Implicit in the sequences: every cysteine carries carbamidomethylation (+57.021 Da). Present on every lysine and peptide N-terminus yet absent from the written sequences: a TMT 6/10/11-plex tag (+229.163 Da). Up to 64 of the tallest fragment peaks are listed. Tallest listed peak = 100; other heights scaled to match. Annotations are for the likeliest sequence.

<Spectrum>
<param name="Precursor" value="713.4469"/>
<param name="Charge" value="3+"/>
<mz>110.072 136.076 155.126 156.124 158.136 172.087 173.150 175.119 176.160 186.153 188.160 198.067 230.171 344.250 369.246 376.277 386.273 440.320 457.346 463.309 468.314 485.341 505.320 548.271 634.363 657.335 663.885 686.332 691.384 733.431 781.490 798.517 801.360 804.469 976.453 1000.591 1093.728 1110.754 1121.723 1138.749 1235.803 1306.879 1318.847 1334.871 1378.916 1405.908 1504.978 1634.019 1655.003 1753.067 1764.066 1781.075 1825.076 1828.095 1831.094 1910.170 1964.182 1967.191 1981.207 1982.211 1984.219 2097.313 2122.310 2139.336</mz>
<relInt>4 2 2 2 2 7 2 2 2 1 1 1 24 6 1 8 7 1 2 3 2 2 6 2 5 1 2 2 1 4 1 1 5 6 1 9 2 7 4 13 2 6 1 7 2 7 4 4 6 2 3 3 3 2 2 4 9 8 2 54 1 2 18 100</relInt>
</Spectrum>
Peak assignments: 230.171 [cleaved tag], 1138.749 [b6], 1000.591 [y7], 376.277 [y1], 1110.754 [a6], 1405.908 [b9], 386.273 [b1], 1334.871 [b8], 1306.879 [a8], 804.469 [y5], 505.320 [y2], 634.363 [y3], 1121.723 [b6-NH3], 733.431 [y4], 1504.978 [b10], 1634.019 [b11], 1753.067 [y12], 468.314 [b2-NH3], 1235.803 [b7], 485.341 [b2], 457.346 [a2], 781.490 [b5]
Candidate: RVPQAKPVAVEEK (prob. 99%)
Mods: only the fixed ones
Elemental formula: C88[13C]12H171N22[15N]3O25
Calculated mass: 2137.3192 Da
Explained intensity: 32%
From protein: Coiled-coil domain-containing protein 12 (CCDC12, Q8WUD4)
Residues: 73-85
Residues the ladder does not order: P3-A5

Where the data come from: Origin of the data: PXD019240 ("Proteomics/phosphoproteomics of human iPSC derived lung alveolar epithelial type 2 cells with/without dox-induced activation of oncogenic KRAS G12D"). Organism(s): Homo sapiens. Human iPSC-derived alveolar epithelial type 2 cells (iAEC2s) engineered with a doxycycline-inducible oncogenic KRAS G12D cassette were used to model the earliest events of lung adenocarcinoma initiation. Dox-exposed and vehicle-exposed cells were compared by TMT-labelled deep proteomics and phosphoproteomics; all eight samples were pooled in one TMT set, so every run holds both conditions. Experimental condition: strain: iPSC line with NKX2-1 GFP and SFTPC tdTomato reporters; material: iPSC-derived alveolar epithelial type 2 cells; genotype: doxycycline-inducible KRAS G12D in AAVS1; extract: whole proteome; tmt mix: doxycycline vs vehicle. Protease used: trypsin. Instrument: Q Exactive HF-X. Where isotope peaks gave a fragment's charge, it was converted to its singly charged m/z.